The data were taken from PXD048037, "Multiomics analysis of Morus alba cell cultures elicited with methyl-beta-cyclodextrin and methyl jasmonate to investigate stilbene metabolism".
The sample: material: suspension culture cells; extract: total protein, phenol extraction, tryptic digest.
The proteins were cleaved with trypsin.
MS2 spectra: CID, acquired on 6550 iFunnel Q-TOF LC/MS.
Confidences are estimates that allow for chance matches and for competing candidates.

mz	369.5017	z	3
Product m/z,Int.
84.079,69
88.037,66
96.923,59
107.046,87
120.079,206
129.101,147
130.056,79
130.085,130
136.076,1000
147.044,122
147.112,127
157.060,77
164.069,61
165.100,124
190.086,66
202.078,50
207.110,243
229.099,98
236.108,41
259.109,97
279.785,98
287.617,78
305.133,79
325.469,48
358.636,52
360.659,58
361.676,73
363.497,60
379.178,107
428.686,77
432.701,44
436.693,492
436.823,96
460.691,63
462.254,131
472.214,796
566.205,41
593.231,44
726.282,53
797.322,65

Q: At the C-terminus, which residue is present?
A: It is lysine (K).

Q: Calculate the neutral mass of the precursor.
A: 1105.483 Da, calculated as (m/z − 1.00728) × 3.

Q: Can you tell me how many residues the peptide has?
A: Number of residues: 9.

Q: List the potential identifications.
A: YADSHEWAK
Confidence: near certain
Competing matches: n/a

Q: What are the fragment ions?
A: 147.112: y1, 379.178: y6++, 436.693: y7++, 472.214: y8++, 287.617: b5++, 129.101: y1-H2O, 130.085: y1-NH3, 207.110: a2, 363.497: precursor-H2O+++, 88.037: immonium D, 136.076: immonium Y

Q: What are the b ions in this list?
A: b5.

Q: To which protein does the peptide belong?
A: Glycine cleavage system H protein (L484_009633, W9RF35, Morus notabilis), residues 33 to 41.